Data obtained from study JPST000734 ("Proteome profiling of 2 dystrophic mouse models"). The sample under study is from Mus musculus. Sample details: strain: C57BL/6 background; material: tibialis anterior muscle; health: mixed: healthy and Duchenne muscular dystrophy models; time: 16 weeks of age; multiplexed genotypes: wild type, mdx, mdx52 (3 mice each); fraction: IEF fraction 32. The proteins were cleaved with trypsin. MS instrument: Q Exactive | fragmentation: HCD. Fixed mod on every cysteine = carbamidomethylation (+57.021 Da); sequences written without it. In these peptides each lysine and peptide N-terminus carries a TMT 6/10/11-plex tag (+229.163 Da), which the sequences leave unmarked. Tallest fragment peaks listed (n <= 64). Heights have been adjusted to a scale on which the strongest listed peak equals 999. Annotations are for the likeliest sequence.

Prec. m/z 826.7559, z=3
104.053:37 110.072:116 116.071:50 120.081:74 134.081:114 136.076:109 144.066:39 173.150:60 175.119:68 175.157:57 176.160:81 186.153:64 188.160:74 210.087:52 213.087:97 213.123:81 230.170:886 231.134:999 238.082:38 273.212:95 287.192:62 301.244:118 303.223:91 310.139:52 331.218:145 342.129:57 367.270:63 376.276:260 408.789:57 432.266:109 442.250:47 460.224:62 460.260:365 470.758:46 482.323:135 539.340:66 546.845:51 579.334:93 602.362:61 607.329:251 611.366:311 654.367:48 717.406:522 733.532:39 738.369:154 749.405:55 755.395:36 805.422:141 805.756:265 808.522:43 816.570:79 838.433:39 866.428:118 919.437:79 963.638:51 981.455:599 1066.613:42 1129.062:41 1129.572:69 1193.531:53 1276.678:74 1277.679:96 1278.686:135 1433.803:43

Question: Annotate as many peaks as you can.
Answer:
- 104.053: immonium M
- 120.081: immonium F
- 230.170: whole tag
- 303.223: a1
- 331.218: b1
- 342.129: int(PDE)
- 367.270: y2^2+
- 376.276: y1
- 432.266: a2
- 442.250: b2-H2O
- 460.260: b2
- 579.334: a3
- 607.329: b3
- 717.406: y8-CH4SO^2+
- 733.532: y2
- 738.369: b4
- 749.405: y8^2+
- 805.422: precursor-CH4SO^3+
- 805.756: precursor-CH4SO^3+ isotope
- 816.570: y3-CH4SO
- 838.433: a5
- 866.428: b5
- 963.638: y4-CH4SO
- 981.455: b6
- 1193.531: b8
- 1433.803: y8-CH4SO

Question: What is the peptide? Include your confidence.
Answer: TEFMQDPDEEFM(ox)KK (almost certain)

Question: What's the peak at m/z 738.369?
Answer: You are looking at b4 at m/z 738.369, which corresponds to the first 4 residues (TEFM), charge 1+.